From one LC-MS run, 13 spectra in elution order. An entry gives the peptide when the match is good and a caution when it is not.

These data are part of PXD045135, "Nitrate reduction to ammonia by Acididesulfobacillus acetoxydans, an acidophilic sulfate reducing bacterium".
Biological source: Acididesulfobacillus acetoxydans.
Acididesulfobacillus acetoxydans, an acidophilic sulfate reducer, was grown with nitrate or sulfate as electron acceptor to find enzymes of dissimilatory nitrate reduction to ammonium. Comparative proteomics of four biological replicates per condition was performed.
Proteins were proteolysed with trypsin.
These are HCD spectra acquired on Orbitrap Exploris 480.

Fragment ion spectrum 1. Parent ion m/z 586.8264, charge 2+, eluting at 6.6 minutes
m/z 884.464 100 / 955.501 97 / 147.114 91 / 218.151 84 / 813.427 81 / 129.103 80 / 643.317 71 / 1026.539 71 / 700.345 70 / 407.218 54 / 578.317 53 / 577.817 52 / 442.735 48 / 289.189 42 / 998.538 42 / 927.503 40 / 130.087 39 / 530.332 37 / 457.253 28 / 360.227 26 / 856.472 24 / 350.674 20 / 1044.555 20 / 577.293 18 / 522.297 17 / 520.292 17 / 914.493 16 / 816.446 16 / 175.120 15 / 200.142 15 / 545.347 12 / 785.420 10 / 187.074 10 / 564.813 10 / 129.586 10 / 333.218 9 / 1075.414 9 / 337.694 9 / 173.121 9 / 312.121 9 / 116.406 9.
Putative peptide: RTAAQDGLAAAK [very high, 98%]
Molecular formula: C48H85N17O17 | Monoisotopic mass: 1171.6309 Da | From protein: UPF0210 protein DEACI_1811 (DEACI_1811, A0A8S0W2Z5) | Residues whose order the peaks leave open: R1-D6
Fragment ions: {"129.10": "y1-H2O", "130.09": "y1-NH3", "147.11": "y1", "200.14": "y2-H2O", "218.15": "y2", "289.19": "y3", "350.67": "b7²⁺", "360.23": "y4", "407.22": "b8²⁺", "442.74": "b9²⁺", "530.33": "y6", "577.82": "prec-H2O²⁺", "578.32": "prec-NH3²⁺", "643.32": "b6", "700.35": "b7", "813.43": "b8", "856.47": "a9", "884.46": "b9", "927.50": "a10", "955.50": "b10", "998.54": "y11-H2O", "1026.54": "b11"}

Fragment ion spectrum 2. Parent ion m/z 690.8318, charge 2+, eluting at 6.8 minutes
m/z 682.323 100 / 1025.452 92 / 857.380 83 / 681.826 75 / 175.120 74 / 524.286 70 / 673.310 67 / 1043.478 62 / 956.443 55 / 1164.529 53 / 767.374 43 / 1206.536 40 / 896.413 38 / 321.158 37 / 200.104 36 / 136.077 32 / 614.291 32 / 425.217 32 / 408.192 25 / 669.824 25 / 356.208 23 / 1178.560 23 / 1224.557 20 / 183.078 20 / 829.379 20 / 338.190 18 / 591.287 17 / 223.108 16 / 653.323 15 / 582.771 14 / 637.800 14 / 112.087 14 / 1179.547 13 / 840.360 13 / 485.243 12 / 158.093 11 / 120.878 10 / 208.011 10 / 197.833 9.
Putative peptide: AQREENEVSYR [very high, 99%]
Molecular formula: C56H89N19O22 | Monoisotopic mass: 1379.6430 Da | From protein: Ribonuclease 3 (rnc, A0A8S0VY80) | Residues whose order the peaks leave open: A1-Q2
Fragment ions: {"112.09": "imm(R-NH3)", "136.08": "imm(Y)", "158.09": "y1-NH3", "175.12": "y1", "183.08": "b2-NH3", "200.10": "b2", "321.16": "y2-NH3", "338.19": "b3-H2O", "356.21": "b3", "408.19": "y3-NH3", "425.22": "y3", "485.24": "b4", "524.29": "y4", "582.77": "y9-NH3²⁺", "591.29": "y9²⁺", "614.29": "b5", "653.32": "y5", "681.83": "prec-H2O²⁺", "682.32": "prec-NH3²⁺", "767.37": "y6", "829.38": "a7", "840.36": "b7-NH3", "857.38": "b7", "896.41": "y7", "956.44": "b8", "1025.45": "y8", "1043.48": "b9", "1164.53": "y9-NH3", "1206.54": "b10"}

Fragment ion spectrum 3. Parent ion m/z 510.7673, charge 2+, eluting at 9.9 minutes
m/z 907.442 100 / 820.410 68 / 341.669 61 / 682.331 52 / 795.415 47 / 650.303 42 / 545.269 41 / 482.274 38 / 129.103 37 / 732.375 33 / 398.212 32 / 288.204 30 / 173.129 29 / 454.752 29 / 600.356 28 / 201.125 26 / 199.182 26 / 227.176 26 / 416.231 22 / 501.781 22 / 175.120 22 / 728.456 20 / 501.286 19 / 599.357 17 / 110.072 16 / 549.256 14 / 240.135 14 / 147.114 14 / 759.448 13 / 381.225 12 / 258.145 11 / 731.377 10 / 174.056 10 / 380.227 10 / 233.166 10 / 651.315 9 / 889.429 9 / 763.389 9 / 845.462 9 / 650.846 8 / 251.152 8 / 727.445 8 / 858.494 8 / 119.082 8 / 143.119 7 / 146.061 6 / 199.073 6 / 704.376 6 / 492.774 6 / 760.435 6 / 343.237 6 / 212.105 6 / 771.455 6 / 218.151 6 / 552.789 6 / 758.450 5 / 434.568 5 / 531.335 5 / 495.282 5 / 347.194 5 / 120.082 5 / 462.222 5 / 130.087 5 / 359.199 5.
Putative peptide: ISGLTSDEAK [very high, 99%]
Molecular formula: C42H73N11O18 | Monoisotopic mass: 1019.5135 Da | From protein: Ribonuclease Y (rny, A0A8S0WH74) | Residues whose order the peaks leave open: none
Fragment ions: {"129.10": "y1-H2O", "130.09": "y1-NH3", "147.11": "y1", "173.13": "a2", "201.13": "b2", "218.15": "y2", "240.14": "b3-H2O", "258.15": "b3", "347.19": "y3", "462.22": "y4", "549.26": "y5", "650.30": "y6", "763.39": "y7", "820.41": "y8", "889.43": "y9-H2O", "907.44": "y9"}

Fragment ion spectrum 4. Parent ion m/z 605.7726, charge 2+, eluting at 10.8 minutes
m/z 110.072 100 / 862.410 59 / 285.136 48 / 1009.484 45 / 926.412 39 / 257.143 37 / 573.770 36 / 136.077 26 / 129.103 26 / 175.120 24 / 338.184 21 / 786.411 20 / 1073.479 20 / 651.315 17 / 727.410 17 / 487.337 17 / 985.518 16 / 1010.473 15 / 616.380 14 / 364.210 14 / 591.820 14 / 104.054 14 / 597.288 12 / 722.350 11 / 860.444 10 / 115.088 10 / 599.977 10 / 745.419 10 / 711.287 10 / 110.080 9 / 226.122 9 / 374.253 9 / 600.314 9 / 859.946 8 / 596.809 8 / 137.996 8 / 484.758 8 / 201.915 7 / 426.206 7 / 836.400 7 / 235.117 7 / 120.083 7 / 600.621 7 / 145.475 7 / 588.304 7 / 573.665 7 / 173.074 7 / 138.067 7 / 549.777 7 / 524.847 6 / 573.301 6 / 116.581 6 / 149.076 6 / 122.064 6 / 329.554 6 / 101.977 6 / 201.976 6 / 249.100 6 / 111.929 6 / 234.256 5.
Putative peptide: HFGM[Oxidation]APSEYR [very high, 99%]
Molecular formula: C53H75N15O16S | Monoisotopic mass: 1209.5237 Da | From protein: Homeodomain-like (DEACI_0869, A0A8S0XVC5) | Residues whose order the peaks leave open: G3-M4, P6-E8
Fragment ions: {"104.05": "imm(M)", "110.07": "imm(H)", "120.08": "imm(F)", "136.08": "imm(Y)", "175.12": "y1", "257.14": "a2", "285.14": "b2", "338.18": "y2", "573.77": "prec-CH4SO²⁺", "651.32": "y5", "722.35": "y6", "862.41": "y8-CH4SO", "926.41": "y8", "1009.48": "y9-CH4SO", "1073.48": "y9"}

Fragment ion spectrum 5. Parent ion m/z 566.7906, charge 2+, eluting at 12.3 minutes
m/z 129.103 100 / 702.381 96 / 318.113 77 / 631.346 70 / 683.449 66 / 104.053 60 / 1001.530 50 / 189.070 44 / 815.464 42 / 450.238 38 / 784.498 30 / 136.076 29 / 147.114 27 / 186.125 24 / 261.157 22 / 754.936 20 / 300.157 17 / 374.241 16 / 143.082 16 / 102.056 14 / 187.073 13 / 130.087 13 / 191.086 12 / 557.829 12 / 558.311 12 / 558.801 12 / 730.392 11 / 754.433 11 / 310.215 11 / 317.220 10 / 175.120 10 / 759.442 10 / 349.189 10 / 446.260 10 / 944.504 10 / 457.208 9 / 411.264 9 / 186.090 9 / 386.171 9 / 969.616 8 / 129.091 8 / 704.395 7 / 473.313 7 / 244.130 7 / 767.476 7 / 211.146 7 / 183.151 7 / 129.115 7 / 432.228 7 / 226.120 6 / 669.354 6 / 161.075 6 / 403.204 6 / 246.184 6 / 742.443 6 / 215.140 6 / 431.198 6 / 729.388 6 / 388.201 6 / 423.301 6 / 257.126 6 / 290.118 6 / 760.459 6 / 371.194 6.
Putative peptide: MGELAGQEAVK [very high, 99%]
Molecular formula: C47H81N13O17S | Monoisotopic mass: 1131.5594 Da | From protein: D-ribose-binding protein (DEACI_0955, A0A8S0W7J6) | Residues whose order the peaks leave open: G6-Q7
Fragment ions: {"102.06": "imm(E)", "104.05": "imm(M)", "129.10": "y1-H2O", "130.09": "y1-NH3", "147.11": "y1", "161.08": "a2", "186.09": "internal-GQ", "187.07": "internal-GE", "189.07": "b2", "246.18": "y2", "257.13": "internal-AGQ", "290.12": "a3", "300.16": "internal-GEL", "317.22": "y3", "318.11": "b3", "371.19": "internal-GELA", "386.17": "internal-AGQE", "403.20": "a4", "431.20": "b4", "446.26": "y4", "631.35": "y6", "702.38": "y7", "815.46": "y8", "944.50": "y9", "1001.53": "y10"}
Further peaks fit a co-eluting peptide: YGKTPIVLNK (2+), giving y2 261.16, b3 349.19, y3 374.24, b4 450.24, y4 473.31, y6 683.45, b7 759.44, y7 784.50, y9 969.62

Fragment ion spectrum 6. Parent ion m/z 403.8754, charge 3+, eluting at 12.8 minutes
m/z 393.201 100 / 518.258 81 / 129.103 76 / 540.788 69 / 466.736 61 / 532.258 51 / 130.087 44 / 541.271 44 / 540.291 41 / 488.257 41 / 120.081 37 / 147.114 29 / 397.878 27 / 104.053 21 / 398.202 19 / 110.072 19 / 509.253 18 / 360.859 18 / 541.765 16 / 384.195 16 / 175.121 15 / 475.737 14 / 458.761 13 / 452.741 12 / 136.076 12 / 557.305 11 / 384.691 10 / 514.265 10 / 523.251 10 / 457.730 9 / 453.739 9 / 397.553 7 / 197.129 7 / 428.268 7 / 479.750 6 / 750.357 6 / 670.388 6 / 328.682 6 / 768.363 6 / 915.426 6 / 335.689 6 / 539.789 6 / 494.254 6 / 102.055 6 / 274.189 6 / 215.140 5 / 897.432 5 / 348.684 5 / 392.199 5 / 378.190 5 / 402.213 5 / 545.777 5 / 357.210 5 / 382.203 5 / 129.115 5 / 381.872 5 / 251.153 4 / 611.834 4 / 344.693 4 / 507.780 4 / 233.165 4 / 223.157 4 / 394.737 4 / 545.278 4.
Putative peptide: ELRDRDFMK [very high, 99%]
Molecular formula: C51H84N16O16S | Monoisotopic mass: 1208.5972 Da | From protein: Large ribosomal subunit protein uL14 (rplN, A0A8S0WWB0) | Residues whose order the peaks leave open: L2-D4
Fragment ions: {"102.06": "a1", "104.05": "imm(M)", "120.08": "imm(F)", "129.10": "y1-H2O", "129.12": "imm(R)", "130.09": "y1-NH3", "147.11": "y1", "215.14": "a2", "335.69": "b5²⁺", "348.68": "y5²⁺", "360.86": "y8³⁺", "384.20": "b6-H2O²⁺", "384.69": "b6-NH3²⁺", "393.20": "b6²⁺", "398.20": "prec-NH3³⁺", "457.73": "b7-H2O²⁺", "466.74": "b7²⁺", "475.74": "y7-NH3²⁺", "514.27": "b4", "523.25": "b8-H2O²⁺", "532.26": "b8²⁺", "540.79": "y8²⁺", "768.36": "b6-NH3"}

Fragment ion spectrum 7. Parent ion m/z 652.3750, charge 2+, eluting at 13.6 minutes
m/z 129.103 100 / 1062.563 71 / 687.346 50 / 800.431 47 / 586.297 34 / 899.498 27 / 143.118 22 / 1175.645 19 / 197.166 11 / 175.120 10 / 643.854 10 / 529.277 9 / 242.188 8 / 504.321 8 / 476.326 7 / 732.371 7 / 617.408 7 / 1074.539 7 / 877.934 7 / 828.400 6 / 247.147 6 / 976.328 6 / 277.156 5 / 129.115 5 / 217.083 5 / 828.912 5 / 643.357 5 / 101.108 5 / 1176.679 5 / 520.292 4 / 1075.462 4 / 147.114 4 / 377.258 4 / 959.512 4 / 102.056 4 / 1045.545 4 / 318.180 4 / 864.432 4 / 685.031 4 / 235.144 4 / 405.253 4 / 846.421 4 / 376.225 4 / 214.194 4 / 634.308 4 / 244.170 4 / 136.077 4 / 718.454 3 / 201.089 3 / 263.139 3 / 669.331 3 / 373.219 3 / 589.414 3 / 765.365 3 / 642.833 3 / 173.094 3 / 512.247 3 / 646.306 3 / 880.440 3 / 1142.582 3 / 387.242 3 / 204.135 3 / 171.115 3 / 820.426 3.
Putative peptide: KIYVITGPNGGGK [very high, 99%]
Molecular formula: C59H98N16O17 | Monoisotopic mass: 1302.7296 Da | From protein: ABC transporter (DEACI_2398, A0A8S0X5K1) | Residues whose order the peaks leave open: P8-N9
Fragment ions: {"101.11": "a1", "129.10": "y1-H2O", "136.08": "imm(Y)", "147.11": "y1", "204.14": "y2", "214.19": "a2", "235.14": "internal-YV-CO", "242.19": "b2", "263.14": "internal-YV", "277.16": "internal-IY", "318.18": "y4", "376.23": "internal-IYV", "377.26": "a3", "387.24": "b3-H2O", "405.25": "b3", "476.33": "a4", "504.32": "b4", "512.25": "y6-NH3", "529.28": "y6", "586.30": "y7", "589.41": "a5", "617.41": "b5", "669.33": "y8-H2O", "687.35": "y8", "718.45": "b6", "800.43": "y9", "899.50": "y10", "1045.55": "y11-NH3", "1062.56": "y11", "1175.65": "y12"}

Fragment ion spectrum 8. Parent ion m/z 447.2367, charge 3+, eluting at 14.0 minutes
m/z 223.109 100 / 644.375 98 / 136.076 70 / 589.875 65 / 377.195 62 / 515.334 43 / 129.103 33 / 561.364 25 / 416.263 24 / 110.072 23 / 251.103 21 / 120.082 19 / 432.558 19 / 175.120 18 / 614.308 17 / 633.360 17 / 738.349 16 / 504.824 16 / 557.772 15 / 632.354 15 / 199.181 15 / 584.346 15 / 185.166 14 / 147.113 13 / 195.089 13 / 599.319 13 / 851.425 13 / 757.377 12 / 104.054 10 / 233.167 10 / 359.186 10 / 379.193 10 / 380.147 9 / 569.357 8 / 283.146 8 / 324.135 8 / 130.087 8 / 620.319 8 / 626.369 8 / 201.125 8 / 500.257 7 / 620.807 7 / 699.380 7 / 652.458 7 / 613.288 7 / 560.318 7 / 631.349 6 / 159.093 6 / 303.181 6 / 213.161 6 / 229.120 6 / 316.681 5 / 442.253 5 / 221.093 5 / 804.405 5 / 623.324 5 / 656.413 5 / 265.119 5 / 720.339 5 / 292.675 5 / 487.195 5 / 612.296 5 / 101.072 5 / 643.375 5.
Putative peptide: VADHINTGQWAK [high, 90%]
Molecular formula: C59H90N18O18 | Monoisotopic mass: 1338.6680 Da | From protein: Phosphoserine aminotransferase (serC, A0A8S0XUR1) | Residues whose order the peaks leave open: A2-I5, N6-A11
Fragment ions: {"101.07": "imm(Q)", "110.07": "imm(H)", "129.10": "y1-H2O", "130.09": "y1-NH3", "147.11": "y1", "159.09": "imm(W)", "201.13": "y2-NH3", "612.30": "y11-NH3²⁺", "620.81": "y11²⁺", "804.41": "y7"}
Further peaks fit a co-eluting peptide: SYEVLQR (2+), giving y1 175.12, b2 251.10, b3 380.15, y3 416.26, y4 515.33, y5 644.38

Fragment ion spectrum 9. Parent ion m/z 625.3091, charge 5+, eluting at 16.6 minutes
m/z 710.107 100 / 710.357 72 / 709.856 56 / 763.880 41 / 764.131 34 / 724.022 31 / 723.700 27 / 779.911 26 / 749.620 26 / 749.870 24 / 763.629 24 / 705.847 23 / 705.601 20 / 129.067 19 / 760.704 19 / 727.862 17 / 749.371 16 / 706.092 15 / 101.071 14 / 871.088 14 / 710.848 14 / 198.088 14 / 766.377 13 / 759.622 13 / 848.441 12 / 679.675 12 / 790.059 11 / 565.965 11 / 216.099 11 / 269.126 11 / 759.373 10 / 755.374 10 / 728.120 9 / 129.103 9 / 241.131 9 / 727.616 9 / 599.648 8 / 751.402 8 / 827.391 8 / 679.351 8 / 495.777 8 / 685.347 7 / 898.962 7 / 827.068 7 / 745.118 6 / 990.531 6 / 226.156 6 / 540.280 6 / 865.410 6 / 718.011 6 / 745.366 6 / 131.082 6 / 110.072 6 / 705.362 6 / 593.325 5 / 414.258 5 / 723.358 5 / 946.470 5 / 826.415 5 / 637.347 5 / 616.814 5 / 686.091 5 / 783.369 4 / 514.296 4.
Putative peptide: AGSAPKDQAQDQETHGGATSSAAEHFLRVR [high, 90%]
Molecular formula: C129H204N44O47 | Monoisotopic mass: 3121.4925 Da | From protein: YvlB/LiaX N-terminal domain-containing protein (DEACI_0703, A0A8S0WLK9) | Residues whose order the peaks leave open: A1-G2, A4-K6, D7-Q8, Q12-E13, G17-S20, S21-A22, A23-E24, H25-R30
Fragment ions: {"101.07": "a2", "110.07": "imm(H)", "129.07": "b2", "198.09": "b3-H2O", "216.10": "b3", "269.13": "b4-H2O", "414.26": "y6²⁺", "514.30": "y8²⁺", "540.28": "internal-PKDQA", "565.97": "y16³⁺", "593.33": "y10²⁺", "599.65": "y17³⁺", "685.35": "y19³⁺", "723.70": "y20³⁺", "751.40": "y14²⁺", "755.37": "b8", "766.38": "y21³⁺", "779.91": "y15²⁺", "790.06": "y22³⁺", "826.42": "b9", "848.44": "y16²⁺", "871.09": "y24³⁺", "898.96": "y17²⁺"}

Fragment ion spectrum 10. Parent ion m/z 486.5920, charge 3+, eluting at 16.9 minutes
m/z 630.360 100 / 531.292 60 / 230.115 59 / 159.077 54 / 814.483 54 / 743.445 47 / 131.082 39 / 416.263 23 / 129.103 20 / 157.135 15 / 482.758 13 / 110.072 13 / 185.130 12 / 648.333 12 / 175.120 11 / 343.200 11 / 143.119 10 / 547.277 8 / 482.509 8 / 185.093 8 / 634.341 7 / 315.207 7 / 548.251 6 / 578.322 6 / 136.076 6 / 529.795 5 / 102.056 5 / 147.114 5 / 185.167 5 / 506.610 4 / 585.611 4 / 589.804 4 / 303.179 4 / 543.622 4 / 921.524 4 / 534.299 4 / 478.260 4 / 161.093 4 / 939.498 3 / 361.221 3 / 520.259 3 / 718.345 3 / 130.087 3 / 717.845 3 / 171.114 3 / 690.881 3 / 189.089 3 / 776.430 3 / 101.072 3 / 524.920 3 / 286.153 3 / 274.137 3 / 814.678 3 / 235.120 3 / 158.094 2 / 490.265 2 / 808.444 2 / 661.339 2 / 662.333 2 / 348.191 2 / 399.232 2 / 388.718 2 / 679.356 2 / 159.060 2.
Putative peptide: TSNPHITHYFIK [high, 90%]
Molecular formula: C68H100N18O18 | Monoisotopic mass: 1456.7463 Da | From protein: Maebl (DEACI_1944, A0A8S0WQ07) | Residues whose order the peaks leave open: T1-S2, T7-I11
Fragment ions: {"110.07": "imm(H)", "129.10": "y1-H2O", "130.09": "y1-NH3", "136.08": "imm(Y)", "147.11": "y1", "161.09": "a2", "189.09": "b2", "529.80": "y8²⁺", "578.32": "y9²⁺", "808.44": "y6", "921.52": "y7"}
Further peaks fit a co-eluting peptide: SAALVDIQR (2+), giving b2 159.08, y1 175.12, b3 230.12, y2 303.18, b4 343.20, y3 416.26, y4 531.29, y5 630.36, y6 743.45, y7 814.48

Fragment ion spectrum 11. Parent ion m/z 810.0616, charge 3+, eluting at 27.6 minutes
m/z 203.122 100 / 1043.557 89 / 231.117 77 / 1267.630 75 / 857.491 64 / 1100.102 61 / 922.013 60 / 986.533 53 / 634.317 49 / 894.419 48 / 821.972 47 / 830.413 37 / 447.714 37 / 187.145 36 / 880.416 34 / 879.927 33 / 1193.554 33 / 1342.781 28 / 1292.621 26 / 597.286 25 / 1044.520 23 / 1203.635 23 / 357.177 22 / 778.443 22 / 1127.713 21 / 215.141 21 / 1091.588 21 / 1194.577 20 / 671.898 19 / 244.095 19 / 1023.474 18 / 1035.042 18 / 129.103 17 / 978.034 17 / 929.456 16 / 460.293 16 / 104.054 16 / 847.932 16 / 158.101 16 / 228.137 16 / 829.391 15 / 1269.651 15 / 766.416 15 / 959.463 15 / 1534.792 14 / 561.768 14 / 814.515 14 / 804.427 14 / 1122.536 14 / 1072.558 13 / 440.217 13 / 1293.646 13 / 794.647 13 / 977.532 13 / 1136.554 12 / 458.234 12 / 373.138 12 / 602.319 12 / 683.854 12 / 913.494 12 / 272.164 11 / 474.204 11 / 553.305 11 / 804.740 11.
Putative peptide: GYRPLYAGDEAVLEPVM[Oxidation]AAM[Oxidation]SR [low, 60%] or something else [low, 40%]
Fragment ions: {"104.05": "imm(M)", "447.71": "y8²⁺", "561.77": "b10²⁺", "597.29": "b11²⁺", "894.42": "y8", "959.46": "y9-CH4SO", "1023.47": "y9", "1072.56": "y10-CH4SO", "1122.54": "b10", "1136.55": "y10", "1193.55": "b11", "1292.62": "b12", "1534.79": "b14"}

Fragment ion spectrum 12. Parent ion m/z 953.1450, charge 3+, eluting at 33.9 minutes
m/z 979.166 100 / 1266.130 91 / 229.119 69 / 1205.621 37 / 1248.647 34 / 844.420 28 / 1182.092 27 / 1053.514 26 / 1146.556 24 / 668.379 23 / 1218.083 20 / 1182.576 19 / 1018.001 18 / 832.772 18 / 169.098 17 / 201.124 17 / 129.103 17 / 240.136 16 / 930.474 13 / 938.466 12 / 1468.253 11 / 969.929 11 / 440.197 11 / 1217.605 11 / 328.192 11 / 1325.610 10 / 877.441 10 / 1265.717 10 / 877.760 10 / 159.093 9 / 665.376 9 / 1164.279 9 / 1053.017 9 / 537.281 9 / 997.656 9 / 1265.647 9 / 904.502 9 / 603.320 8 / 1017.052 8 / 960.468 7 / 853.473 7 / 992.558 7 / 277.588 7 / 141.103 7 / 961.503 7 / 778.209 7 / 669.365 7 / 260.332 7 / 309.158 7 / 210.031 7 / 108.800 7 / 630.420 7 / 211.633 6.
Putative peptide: VEVPAAWADAADQAKEPGLSGETEFLR [low, 60%] or something else [low, 40%]
Fragment ions: {"159.09": "imm(W)", "201.12": "a2", "229.12": "b2", "328.19": "b3", "603.32": "y11²⁺", "665.38": "y5", "938.47": "y8", "960.47": "b19²⁺", "1053.02": "y20²⁺", "1205.62": "y11"}

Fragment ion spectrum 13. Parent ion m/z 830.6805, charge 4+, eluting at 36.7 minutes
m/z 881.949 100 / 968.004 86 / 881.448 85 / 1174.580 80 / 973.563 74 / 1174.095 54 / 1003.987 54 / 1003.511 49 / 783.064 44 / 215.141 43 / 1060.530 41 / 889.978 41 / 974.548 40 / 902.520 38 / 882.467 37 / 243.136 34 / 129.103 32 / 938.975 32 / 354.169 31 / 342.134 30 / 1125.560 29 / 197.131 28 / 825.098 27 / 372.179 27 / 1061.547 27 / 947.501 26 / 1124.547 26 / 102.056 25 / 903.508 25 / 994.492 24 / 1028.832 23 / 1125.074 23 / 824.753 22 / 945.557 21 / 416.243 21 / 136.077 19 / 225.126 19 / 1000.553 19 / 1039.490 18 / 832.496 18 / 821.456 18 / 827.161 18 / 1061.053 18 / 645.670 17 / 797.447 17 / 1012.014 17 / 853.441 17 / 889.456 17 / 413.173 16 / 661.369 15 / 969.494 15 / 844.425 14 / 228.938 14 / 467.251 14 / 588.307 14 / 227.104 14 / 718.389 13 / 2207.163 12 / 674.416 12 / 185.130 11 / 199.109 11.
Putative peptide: RDLYLLGAAPEDAPDEPTHLELGFKEGIPR [high, 90%]
Molecular formula: C149H231N39O47 | Monoisotopic mass: 3318.6885 Da | From protein: Argininosuccinate synthase (argG, A0A8S0VW08) | Residues whose order the peaks leave open: R1-L5, L6-G7, P14-E16, P17-L22, G23-R30
Fragment ions: {"102.06": "imm(E)", "136.08": "imm(Y)", "342.13": "internal-PED", "416.24": "b7²⁺", "645.67": "y17³⁺", "661.37": "b5", "783.06": "y21³⁺", "797.45": "y14²⁺", "853.44": "y15-NH3²⁺", "902.52": "b8", "903.51": "y8", "945.56": "a9", "968.00": "y17²⁺", "973.56": "b9", "1003.51": "y18²⁺", "1061.05": "y19²⁺", "1061.55": "y19²⁺ M+1", "1125.56": "y20²⁺", "1174.10": "y21²⁺"}